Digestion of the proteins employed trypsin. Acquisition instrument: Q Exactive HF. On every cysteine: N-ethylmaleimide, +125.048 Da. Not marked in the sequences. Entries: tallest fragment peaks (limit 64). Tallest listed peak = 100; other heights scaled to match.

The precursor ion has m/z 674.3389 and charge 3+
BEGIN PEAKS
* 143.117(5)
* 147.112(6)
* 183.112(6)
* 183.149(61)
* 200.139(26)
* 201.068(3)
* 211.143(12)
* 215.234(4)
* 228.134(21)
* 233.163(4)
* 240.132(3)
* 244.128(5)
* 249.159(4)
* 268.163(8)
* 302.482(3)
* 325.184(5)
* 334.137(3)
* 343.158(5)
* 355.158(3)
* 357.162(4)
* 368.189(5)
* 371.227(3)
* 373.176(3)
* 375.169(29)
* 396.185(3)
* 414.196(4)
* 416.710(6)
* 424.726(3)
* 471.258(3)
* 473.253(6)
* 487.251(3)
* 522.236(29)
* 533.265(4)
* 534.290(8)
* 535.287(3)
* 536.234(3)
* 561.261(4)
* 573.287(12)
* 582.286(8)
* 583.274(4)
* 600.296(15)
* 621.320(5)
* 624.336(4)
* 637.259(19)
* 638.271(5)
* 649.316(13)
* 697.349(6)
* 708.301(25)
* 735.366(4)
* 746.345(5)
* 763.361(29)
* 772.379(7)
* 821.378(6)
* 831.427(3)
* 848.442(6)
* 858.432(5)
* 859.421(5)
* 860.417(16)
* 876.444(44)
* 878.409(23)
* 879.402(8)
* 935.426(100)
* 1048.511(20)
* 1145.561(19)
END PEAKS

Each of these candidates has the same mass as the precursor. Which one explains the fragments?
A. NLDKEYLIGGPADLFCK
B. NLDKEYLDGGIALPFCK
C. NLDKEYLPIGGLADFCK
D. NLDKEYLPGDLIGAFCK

C, which is NLDKEYLPIGGLADFCK.

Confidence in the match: 99%
Fragment annotation:
147.112,y1
183.149,LP-CO internal
200.139,a2
211.143,LP internal
228.134,b2
244.128,DK internal
268.163,PIG internal
325.184,PIGG internal
334.137,ADF internal
343.158,b3
373.176,b6-H2O++
375.169,y2
471.258,b4
487.251,b8++
522.236,y3
534.290,KEYL internal
536.234,DKEY internal
573.287,y10++
582.286,b5-H2O
583.274,b5-NH3
600.296,b5
621.320,y11-NH3++
637.259,y4
708.301,y5
735.366,a6
763.361,b6
821.378,y6
858.432,b7-H2O
859.421,b7-NH3
876.444,b7
878.409,y7
935.426,y8
1048.511,y9
1145.561,y10